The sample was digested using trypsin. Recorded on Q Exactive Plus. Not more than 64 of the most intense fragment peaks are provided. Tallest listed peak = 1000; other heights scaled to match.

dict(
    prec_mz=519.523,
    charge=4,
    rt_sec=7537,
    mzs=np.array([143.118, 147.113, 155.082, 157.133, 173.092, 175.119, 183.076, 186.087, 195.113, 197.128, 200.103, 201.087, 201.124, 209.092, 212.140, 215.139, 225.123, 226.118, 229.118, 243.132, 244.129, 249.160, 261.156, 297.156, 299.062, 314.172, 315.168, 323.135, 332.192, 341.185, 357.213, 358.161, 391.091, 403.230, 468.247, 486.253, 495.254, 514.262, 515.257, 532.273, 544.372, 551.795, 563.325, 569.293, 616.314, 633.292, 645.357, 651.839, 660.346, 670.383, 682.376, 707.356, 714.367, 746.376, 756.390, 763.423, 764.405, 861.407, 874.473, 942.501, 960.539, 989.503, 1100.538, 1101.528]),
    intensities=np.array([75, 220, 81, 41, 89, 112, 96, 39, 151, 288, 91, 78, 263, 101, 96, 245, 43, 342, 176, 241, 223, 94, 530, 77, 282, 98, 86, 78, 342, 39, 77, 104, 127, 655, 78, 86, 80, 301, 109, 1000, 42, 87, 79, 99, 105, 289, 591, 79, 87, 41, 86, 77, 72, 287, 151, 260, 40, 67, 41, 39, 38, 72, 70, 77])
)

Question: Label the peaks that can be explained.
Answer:
y5	532.273
y4	403.230
y6	645.357
y2	261.156
y3	332.192
y5-H2O	514.262
b5	633.292
b6	746.376
ID-CO internal	201.124
EI-CO internal	215.139
EI internal	243.132
y2-NH3	244.129
y1	147.113
ID internal	229.118
y7-NH3	756.390
b10++	616.314
EID internal	358.161
b5-CH4SO	569.293
LEA internal	314.172
EA-H2O internal	183.076
b2-CH4SO	212.140
AQ internal	200.103
EA-CO internal	173.092
b9++	551.795
y3-NH3	315.168
KDLE internal	486.253
b6-CH4SO	682.376
b8++	495.254
b11++	651.839
EA internal	201.087
b12-NH3++	707.356
DLK internal	357.213
b8	989.503
EI-H2O internal	225.123
b7	874.473
b3-CH4SO	341.185
AN internal	186.087

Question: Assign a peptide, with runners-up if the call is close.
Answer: KM(ox)EIDLKDLEAQIEAANK
Estimated confidence: 99%

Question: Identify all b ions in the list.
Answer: b5, b6, b7, b8, b9, b10 and b11.